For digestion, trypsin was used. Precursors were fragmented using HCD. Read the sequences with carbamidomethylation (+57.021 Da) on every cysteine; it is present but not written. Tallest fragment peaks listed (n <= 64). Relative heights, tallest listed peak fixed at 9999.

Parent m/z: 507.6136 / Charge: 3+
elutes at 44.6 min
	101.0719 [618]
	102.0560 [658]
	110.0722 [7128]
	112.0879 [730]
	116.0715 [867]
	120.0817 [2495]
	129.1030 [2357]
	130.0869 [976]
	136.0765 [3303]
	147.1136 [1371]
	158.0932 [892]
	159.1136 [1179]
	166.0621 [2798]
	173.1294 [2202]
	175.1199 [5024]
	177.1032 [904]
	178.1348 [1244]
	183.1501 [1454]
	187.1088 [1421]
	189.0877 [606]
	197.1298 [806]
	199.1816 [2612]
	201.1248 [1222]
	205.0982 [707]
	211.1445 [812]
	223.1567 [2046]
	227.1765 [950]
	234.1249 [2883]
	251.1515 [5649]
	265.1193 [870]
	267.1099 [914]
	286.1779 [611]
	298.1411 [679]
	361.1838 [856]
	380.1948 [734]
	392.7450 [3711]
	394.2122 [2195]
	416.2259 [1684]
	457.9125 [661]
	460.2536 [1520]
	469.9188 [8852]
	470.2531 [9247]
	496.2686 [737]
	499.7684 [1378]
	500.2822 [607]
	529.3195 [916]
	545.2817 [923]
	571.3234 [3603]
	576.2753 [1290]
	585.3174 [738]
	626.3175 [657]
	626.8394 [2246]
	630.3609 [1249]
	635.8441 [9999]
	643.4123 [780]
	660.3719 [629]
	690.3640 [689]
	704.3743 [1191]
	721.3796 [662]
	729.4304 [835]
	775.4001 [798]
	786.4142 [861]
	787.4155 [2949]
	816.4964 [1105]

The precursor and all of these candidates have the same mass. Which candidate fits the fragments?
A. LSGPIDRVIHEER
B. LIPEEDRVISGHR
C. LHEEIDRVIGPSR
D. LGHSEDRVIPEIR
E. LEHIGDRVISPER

C = LHEEIDRVIGPSR. b and y ions matched to peaks: 3 for A, 4 for B, 8 for C, 2 for D and 4 for E.

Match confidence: very high, 99%
Explained peaks: 175.1199 y1 +R | 416.2259 y4 +GPS | 392.7450 y7²⁺ +RVI | 571.3234 y10²⁺ +EID | 635.8441 y11²⁺ +E | 704.3743 y12²⁺ +H | 469.9188 y12³⁺ | 251.1515 b2 +LH | 380.1948 b3 +E | 158.0932 y1-NH3 | 626.8394 y11-H2O²⁺ | 223.1567 a2 | 102.0560 immonium E | 110.0722 immonium H | 112.0879 immonium R-NH3 | 470.2531 y12³⁺ M+1